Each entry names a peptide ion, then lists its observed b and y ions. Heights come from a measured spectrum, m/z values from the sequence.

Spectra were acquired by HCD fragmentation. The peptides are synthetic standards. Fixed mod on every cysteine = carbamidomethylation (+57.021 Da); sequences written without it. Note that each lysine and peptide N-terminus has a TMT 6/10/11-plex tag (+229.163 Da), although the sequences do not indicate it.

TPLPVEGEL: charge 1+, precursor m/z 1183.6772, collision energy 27
* 331.218 : 42.0 [b1]
* 428.271 : 1.0 [b2]
* 447.209 : 2.0 [y4]
* 541.355 : 100.0 [b3]
* 638.407 : 3.0 [b4]
* 643.330 : 55.0 [y6]
* 737.476 : 30.0 [b5]
* 756.414 : 2.0 [y7]
* 853.467 : 75.0 [y8]
* 866.518 : 48.0 [b6]
* 923.540 : 9.0 [b7]
* 1052.583 : 32.0 [b8]

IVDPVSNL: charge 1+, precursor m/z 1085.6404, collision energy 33
* 333.177 : 1.0 [y3]
* 343.254 : 21.0 [b1]
* 442.323 : 18.0 [b2]
* 529.298 : 6.0 [y5]
* 557.350 : 100.0 [b3]
* 654.402 : 5.0 [b4]
* 753.471 : 12.0 [b5]
* 840.503 : 4.0 [b6]
* 954.546 : 4.0 [b7]

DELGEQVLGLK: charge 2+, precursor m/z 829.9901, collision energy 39
* 345.197 : 70.0 [b1]
* 376.276 : 97.0 [y1]
* 474.240 : 100.0 [b2]
* 489.360 : 29.0 [y2]
* 546.381 : 100.0 [y3]
* 587.324 : 46.0 [b3]
* 644.345 : 31.0 [b4]
* 659.465 : 69.0 [y4]
* 758.534 : 26.0 [y5]
* 773.388 : 58.0 [b5]
* 886.592 : 17.0 [y6]
* 901.446 : 88.0 [b6]
* 1000.515 : 52.0 [b7]
* 1015.635 : 5.0 [y7]
* 1072.656 : 24.0 [y8]
* 1113.599 : 27.0 [b8]
* 1170.620 : 21.0 [b9]
* 1185.740 : 10.0 [y9]
* 1283.704 : 8.0 [b10]
* 1314.783 : 8.0 [y10]

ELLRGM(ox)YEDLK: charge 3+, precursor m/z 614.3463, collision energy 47
* 359.213 : 100.0 [b1]
* 371.245 : 23.0 [b4 2+]
* 376.276 : 85.0 [y1]
* 399.755 : 5.0 [b5 2+]
* 472.297 : 100.0 [b2]
* 489.360 : 93.0 [y2]
* 585.381 : 50.0 [b3]
* 604.387 : 28.0 [y3]
* 676.840 : 2.0 [b9 2+]
* 733.429 : 12.0 [y4]
* 741.482 : 2.0 [b4]
* 896.493 : 6.0 [y5]
* 1465.756 : 3.0 [b10]

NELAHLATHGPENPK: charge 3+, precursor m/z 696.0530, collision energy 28
* 376.276 : 22.0 [y1]
* 397.722 : 19.0 [b5 2+]
* 454.264 : 14.0 [b6 2+]
* 473.256 : 13.0 [b2]
* 473.328 : 48.0 [y2]
* 489.782 : 19.0 [b7 2+]
* 504.277 : 49.0 [y7 2+]
* 540.306 : 21.0 [b8 2+]
* 554.801 : 26.0 [y8 2+]
* 587.371 : 13.0 [y3]
* 590.320 : 13.0 [y9 2+]
* 608.835 : 64.0 [b9 2+]
* 637.346 : 68.0 [b10 2+]
* 646.862 : 16.0 [y10 2+]
* 750.394 : 22.0 [b12 2+]
* 750.910 : 15.0 [y12 2+]
* 794.436 : 32.0 [b5]
* 807.415 : 43.0 [b13 2+]
* 813.467 : 61.0 [y5]
* 870.488 : 100.0 [y6]
* 978.557 : 22.0 [b7]
* 1007.547 : 18.0 [y7]
* 1079.605 : 20.0 [b8]

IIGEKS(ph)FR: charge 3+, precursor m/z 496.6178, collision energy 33
* 175.119 : 58.0 [y1]
* 322.187 : 100.0 [y2]
* 343.254 : 28.0 [b1]
* 456.338 : 17.0 [b2]
* 500.334 : 26.0 [b5 2+]
* 513.360 : 15.0 [b3]
* 642.402 : 21.0 [b4]

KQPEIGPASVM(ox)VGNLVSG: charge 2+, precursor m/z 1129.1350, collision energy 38
* 163.071 : 3.0 [y2]
* 587.428 : 59.0 [b1]
* 683.908 : 100.0 [b9 2+]
* 715.487 : 72.0 [b2]
* 733.443 : 72.0 [b10 2+]
* 806.960 : 67.0 [b11 2+]
* 856.495 : 8.0 [b12 2+]
* 885.005 : 10.0 [b13 2+]
* 941.582 : 54.0 [b4]
* 942.027 : 18.0 [b14 2+]
* 998.569 : 6.0 [b15 2+]
* 1054.666 : 44.0 [b5]
* 1111.688 : 28.0 [b6]
* 1279.777 : 15.0 [b8]
* 1366.809 : 16.0 [b9]
* 1465.878 : 8.0 [b10]

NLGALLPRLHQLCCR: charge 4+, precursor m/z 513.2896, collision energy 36
* 175.119 : 15.0 [y1]
* 248.094 : 2.0 [y3 2+]
* 335.150 : 5.0 [y2]
* 344.213 : 19.0 [b1]
* 413.878 : 4.0 [y9 3+]
* 451.573 : 2.0 [y10 3+]
* 457.297 : 41.0 [b2]
* 495.180 : 19.0 [y3]
* 514.319 : 32.0 [b3]
* 519.326 : 2.0 [b12 3+]
* 532.843 : 9.0 [b8 2+]
* 571.787 : 4.0 [y8 2+]
* 585.356 : 69.0 [b4]
* 589.385 : 8.0 [b9 2+]
* 608.264 : 17.0 [y4]
* 620.314 : 100.0 [y9 2+]
* 657.914 : 25.0 [b10 2+]
* 676.856 : 29.0 [y10 2+]
* 698.440 : 38.0 [b5]
* 721.943 : 8.0 [b11 2+]
* 733.398 : 20.0 [y11 2+]
* 736.323 : 6.0 [y5]
* 768.916 : 7.0 [y12 2+]
* 797.427 : 5.0 [y13 2+]
* 811.524 : 2.0 [b6]
* 873.382 : 4.0 [y6]
* 986.466 : 4.0 [y7]

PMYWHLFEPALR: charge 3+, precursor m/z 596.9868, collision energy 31
* 175.119 : 17.0 [y1]
* 456.293 : 47.0 [y4]
* 458.263 : 8.0 [b2]
* 472.736 : 100.0 [b5 2+]
* 491.777 : 19.0 [y8 2+]
* 529.278 : 35.0 [b6 2+]
* 585.336 : 24.0 [y5]
* 602.812 : 12.0 [b7 2+]
* 621.327 : 36.0 [b3]
* 667.334 : 20.0 [b8 2+]
* 715.860 : 3.0 [b9 2+]
* 732.404 : 100.0 [y6]
* 751.379 : 5.0 [b10 2+]
* 807.406 : 59.0 [b4]
* 845.488 : 61.0 [y7]
* 944.465 : 8.0 [b5]
* 982.547 : 11.0 [y8]

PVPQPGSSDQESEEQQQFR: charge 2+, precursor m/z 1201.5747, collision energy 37
* 175.119 : 8.0 [y1]
* 322.187 : 4.0 [y2]
* 327.223 : 7.0 [b1]
* 426.291 : 100.0 [b2]
* 450.246 : 3.0 [y3]
* 523.344 : 2.0 [b3]
* 578.305 : 4.0 [y4]
* 651.403 : 28.0 [b4]
* 706.363 : 13.0 [y5]
* 805.477 : 2.0 [b6]
* 835.406 : 9.0 [y6]
* 876.377 : 7.0 [y15 2+]
* 892.509 : 2.0 [b7]
* 964.448 : 2.0 [y7]
* 979.541 : 1.0 [b8]
* 988.933 : 2.0 [y17 2+]
* 1051.480 : 12.0 [y8]
* 1094.568 : 6.0 [b9]
* 1180.523 : 2.0 [y9]
* 1308.582 : 14.0 [y10]
* 1351.669 : 1.0 [b11]
* 1597.672 : 1.0 [y13]
* 1751.747 : 5.0 [y15]

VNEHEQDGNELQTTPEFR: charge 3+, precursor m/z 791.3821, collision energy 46
* 175.119 : 23.0 [y1]
* 274.645 : 1.0 [y4 2+]
* 322.187 : 34.0 [y2]
* 329.239 : 21.0 [b1]
* 355.195 : 30.0 [b4 2+]
* 419.716 : 19.0 [b5 2+]
* 443.282 : 40.0 [b2]
* 451.230 : 2.0 [y3]
* 483.746 : 7.0 [b6 2+]
* 541.259 : 8.0 [b7 2+]
* 548.283 : 17.0 [y4]
* 569.770 : 4.0 [b8 2+]
* 572.324 : 100.0 [b3]
* 626.791 : 3.0 [b9 2+]
* 649.330 : 5.0 [y5]
* 709.383 : 20.0 [b4]
* 750.378 : 8.0 [y6]
* 838.426 : 9.0 [b5]
* 862.408 : 2.0 [b13 2+]
* 878.437 : 5.0 [y7]
* 991.521 : 4.0 [y8]
* 1081.511 : 1.0 [b7]
* 1291.628 : 1.0 [y11]

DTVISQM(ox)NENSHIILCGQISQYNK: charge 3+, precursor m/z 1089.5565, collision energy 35
* 345.197 : 56.0 [b1]
* 376.276 : 89.0 [y1]
* 446.245 : 35.0 [b2]
* 490.319 : 47.0 [y2]
* 545.313 : 86.0 [b3]
* 653.382 : 54.0 [y3]
* 658.397 : 100.0 [b4]
* 745.429 : 32.0 [b5]
* 781.441 : 29.0 [y4]
* 801.375 : 47.0 [b12 2+]
* 857.917 : 28.0 [b13 2+]
* 868.473 : 90.0 [y5]
* 873.488 : 38.0 [b6]
* 914.459 : 20.0 [b14 2+]
* 971.001 : 8.0 [b15 2+]
* 981.557 : 26.0 [y6]
* 1020.523 : 13.0 [b7]
* 1109.615 : 10.0 [y7]
* 1166.637 : 33.0 [y8]
* 1326.667 : 41.0 [y9]
* 1439.751 : 28.0 [y10]
* 1464.684 : 15.0 [b11]
* 1552.835 : 29.0 [y11]

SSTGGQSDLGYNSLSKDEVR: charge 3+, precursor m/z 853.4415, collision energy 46
* 175.119 : 95.0 [y1]
* 274.187 : 100.0 [y2]
* 317.202 : 46.0 [b1]
* 403.230 : 76.0 [y3]
* 404.234 : 44.0 [b2]
* 505.282 : 33.0 [b3]
* 562.303 : 52.0 [b4]
* 619.325 : 57.0 [b5]
* 720.388 : 8.0 [y10 2+]
* 747.383 : 33.0 [b6]
* 805.441 : 6.0 [y12 2+]
* 834.415 : 10.0 [b7]
* 875.515 : 4.0 [y5]
* 906.470 : 3.0 [y14 2+]
* 949.442 : 76.0 [b8]
* 962.547 : 7.0 [y6]
* 1062.526 : 8.0 [b9]
* 1075.631 : 4.0 [y7]
* 1119.548 : 11.0 [b10]
* 1162.663 : 6.0 [y8]
* 1276.706 : 5.0 [y9]